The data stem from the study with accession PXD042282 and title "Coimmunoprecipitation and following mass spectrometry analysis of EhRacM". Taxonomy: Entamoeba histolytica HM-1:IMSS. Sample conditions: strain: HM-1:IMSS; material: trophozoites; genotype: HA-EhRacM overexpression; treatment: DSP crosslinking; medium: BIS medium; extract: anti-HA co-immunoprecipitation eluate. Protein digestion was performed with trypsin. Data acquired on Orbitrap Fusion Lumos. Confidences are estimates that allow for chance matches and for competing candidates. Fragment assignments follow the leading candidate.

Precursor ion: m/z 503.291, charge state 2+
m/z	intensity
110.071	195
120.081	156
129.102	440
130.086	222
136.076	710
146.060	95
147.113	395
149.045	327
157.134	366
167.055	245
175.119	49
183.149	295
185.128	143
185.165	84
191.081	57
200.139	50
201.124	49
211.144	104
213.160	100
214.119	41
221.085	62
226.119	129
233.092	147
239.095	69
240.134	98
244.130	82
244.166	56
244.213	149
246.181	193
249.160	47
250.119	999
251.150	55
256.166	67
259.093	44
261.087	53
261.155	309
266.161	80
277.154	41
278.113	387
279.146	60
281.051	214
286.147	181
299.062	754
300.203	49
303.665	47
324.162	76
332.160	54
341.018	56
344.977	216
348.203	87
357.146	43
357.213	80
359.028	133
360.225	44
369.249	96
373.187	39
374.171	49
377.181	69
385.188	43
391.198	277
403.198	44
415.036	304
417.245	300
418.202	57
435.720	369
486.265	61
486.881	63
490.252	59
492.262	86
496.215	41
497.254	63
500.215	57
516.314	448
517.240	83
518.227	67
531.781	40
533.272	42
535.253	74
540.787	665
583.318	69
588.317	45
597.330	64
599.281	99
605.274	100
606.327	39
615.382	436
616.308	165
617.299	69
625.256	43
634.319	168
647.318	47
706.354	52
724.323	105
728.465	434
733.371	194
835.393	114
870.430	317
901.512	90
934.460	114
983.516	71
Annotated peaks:
- 147.113: y1
- 261.155: y2
- 360.225: y3
- 417.245: y4
- 516.314: y5
- 615.382: y6
- 728.465: y7
- 278.113: b2
- 391.198: b3
- 129.102: y1-H2O
- 130.086: y1-NH3
- 244.130: y2-NH3
- 261.087: b2-NH3
- 373.187: b3-H2O
- 374.171: b3-NH3
- 250.119: a2
- 256.166: int VVG
- 369.249: int LVVG
- 136.076: imm. Y
Possible identities: {"NYLVVGVNK": "confident, 99%"}
Formula: C46H76N12O13
Matched intensity: 37%
Cleavages seen: 7 of 8
Measured neutral mass: 1004.567 Da
Residues the ladder does not order: N1-Y2